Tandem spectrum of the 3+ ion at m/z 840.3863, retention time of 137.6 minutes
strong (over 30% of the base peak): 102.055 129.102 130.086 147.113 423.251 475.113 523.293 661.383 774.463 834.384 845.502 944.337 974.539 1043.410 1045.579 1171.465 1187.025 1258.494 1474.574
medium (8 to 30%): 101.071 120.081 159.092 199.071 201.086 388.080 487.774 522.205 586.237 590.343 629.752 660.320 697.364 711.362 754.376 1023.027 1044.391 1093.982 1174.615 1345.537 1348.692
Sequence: C[+39.9949]DESPSREVQSSEAEALARTWK
Estimated probability: 70%
Not ruled out: something else [30%]
Marked peaks: 101.071 -> immonium Q, 102.055 -> immonium E, 129.102 -> y1-H2O+, 130.086 -> y1-NH3+, 147.113 -> y1+, 159.092 -> immonium W, 201.086 -> int EA, 388.080 -> b3+, 423.251 -> y7++, 475.113 -> b4+, 487.774 -> y8++, 522.205 -> b9++, 523.293 -> y9++, 586.237 -> b10++, 590.343 -> y4+, 629.752 -> b11++, 661.383 -> y5+, 697.364 -> int PSREVQ, 711.362 -> y19+++, 754.376 -> y20+++, 774.463 -> y6+, 834.384 -> p-H2O+++, 845.502 -> y7+, 944.337 -> b8+, 974.539 -> y8+, 1023.027 -> y18++, 1043.410 -> b9+, 1045.579 -> y9+, 1093.982 -> b20++, 1171.465 -> b10+, 1174.615 -> y10+, 1187.025 -> b21++, 1258.494 -> b11+, 1345.537 -> b12+, 1348.692 -> y12+, 1474.574 -> b13+

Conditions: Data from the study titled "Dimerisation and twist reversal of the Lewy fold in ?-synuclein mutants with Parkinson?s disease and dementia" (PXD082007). This sample is of Homo sapiens origin. Conditions of this sample: material: brain; extract: sarkosyl-insoluble fraction; method: label-free LC-MS/MS, Q Exactive Plus. The peptides come from proteins digested with trypsin. Which fragmentation method? HCD.